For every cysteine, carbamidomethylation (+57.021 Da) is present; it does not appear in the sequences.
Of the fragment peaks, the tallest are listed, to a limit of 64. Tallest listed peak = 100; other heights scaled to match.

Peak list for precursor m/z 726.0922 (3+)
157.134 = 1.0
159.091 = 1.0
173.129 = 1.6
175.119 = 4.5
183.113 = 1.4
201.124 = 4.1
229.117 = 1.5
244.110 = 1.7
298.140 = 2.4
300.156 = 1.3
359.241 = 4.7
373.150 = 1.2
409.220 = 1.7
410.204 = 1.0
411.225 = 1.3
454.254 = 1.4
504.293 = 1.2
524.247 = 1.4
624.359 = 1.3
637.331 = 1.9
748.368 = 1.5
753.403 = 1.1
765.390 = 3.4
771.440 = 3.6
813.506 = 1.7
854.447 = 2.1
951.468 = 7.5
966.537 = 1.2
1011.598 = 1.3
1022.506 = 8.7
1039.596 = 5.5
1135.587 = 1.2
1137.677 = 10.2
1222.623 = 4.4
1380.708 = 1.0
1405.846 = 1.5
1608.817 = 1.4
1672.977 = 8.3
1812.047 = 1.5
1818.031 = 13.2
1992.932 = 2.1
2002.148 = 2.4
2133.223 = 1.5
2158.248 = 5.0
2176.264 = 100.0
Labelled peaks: {"y1": 175.12, "int. DLA": 300.16, "y3": 359.24, "b4": 504.29, "y7": 771.44, "b7": 813.51, "a9": 1011.60, "b9": 1039.60, "y10": 1137.68, "b12": 1405.85, "y15": 1672.98, "y16-NH3": 1812.05, "b16": 1818.03, "b18": 2002.15, "precursor": 2176.26}
Peptide: FTVRPVLPEPLRPLSDLAR
P(correct): 90%
PTMs: none
Formula: C100H166N28O26
Monoisotopic mass: 2175.2528 Da
Mass error: +0.9 ppm
Intensity explained: 70%
Cleavages seen: 6 of 18
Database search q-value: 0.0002
Species: Streptomyces rimosus
Residues the ladder does not order: F1-R4, P5-L7, P8-E9, P10-R12, P13-D16, L17-A18

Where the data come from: This one is from Streptomyces rimosus subsp. rimosus. Proteolysis: trypsin. Mass spectrometer: Q Exactive HF. The peak lists were processed by MaxQuant, which moves fragments of known charge to their 1+ m/z.